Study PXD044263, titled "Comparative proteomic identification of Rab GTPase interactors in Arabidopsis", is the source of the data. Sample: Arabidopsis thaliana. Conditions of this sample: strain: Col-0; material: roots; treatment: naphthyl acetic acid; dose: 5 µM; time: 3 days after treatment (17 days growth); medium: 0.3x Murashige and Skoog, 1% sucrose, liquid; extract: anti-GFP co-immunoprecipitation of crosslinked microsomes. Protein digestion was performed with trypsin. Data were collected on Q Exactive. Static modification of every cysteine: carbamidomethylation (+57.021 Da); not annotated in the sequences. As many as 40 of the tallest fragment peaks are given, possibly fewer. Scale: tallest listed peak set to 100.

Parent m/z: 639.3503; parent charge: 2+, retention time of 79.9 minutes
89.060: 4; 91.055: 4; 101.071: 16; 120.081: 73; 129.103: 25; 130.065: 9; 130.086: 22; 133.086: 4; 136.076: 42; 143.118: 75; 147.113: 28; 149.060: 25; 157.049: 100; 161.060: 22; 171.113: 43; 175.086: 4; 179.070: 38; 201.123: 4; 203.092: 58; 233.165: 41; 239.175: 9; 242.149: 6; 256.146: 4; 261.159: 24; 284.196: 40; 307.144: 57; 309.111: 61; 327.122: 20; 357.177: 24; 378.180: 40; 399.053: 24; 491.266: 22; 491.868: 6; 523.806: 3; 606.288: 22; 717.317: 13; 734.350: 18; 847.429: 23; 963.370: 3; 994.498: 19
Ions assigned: y1 +K (147.113), y2 +C (307.144), y3 +A (378.180), y4 +L (491.266), y5 +D (606.288), y6 +Q (734.350), y7 +L (847.429), y8 +F (994.498), b2 +GL (171.113), b3 +L (284.196), y1-H2O (129.103), y1-NH3 (130.086), y6-NH3 (717.317), a2 (143.118), internal LF-CO (233.165), internal LQ (242.149), internal LF (261.159), internal LQD (357.177), Imm-Q (101.071), Imm-F (120.081)
Call: GLLFLQDLACK
Confidence: 99%
PTMs: only the fixed ones
Elemental formula: C58H96N14O16S
Theoretical neutral mass: 1276.6849 Da
Precursor mass error: +0.9 ppm
Explained intensity: 59%
From protein: Reticulon-like protein B8 (RTNLB8, Q9SS37)
Taxon: Arabidopsis thaliana
Order not shown by the fragments: G1-L2